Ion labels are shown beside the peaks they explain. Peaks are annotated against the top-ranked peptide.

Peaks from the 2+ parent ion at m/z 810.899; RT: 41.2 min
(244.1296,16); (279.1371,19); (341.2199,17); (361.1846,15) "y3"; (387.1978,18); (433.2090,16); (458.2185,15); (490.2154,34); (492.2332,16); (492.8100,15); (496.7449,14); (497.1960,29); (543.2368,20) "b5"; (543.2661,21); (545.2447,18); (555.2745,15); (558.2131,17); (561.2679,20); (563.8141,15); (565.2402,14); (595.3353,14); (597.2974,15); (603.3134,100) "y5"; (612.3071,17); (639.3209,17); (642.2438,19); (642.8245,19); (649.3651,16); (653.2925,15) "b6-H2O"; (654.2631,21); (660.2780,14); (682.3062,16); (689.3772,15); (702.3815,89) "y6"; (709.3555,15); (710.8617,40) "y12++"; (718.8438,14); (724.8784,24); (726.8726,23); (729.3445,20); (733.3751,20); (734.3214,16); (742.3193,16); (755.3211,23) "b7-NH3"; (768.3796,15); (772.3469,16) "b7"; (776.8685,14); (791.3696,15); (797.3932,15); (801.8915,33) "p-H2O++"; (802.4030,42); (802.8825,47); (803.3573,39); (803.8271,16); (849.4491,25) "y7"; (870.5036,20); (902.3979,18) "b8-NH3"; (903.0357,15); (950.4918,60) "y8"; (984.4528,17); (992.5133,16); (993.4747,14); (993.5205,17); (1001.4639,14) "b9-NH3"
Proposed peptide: EAIDNQTFVLEADR
Probability correct: 0.99
Could also be: none in contention
Mods: none
Chemical formula: C69H109N19O26
Monoisotopic mass: 1619.7791 Da
Matched intensity: 33%
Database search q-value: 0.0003
Order not shown by the fragments: E1-A2, I3-N5, L10-E11, A12-R14

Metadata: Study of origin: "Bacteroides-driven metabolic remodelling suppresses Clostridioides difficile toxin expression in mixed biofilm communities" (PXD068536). Taxon: Phocaeicola dorei CL02T00C15. The enzyme used for digestion was trypsin. Note that the instrument was timsTOF Pro.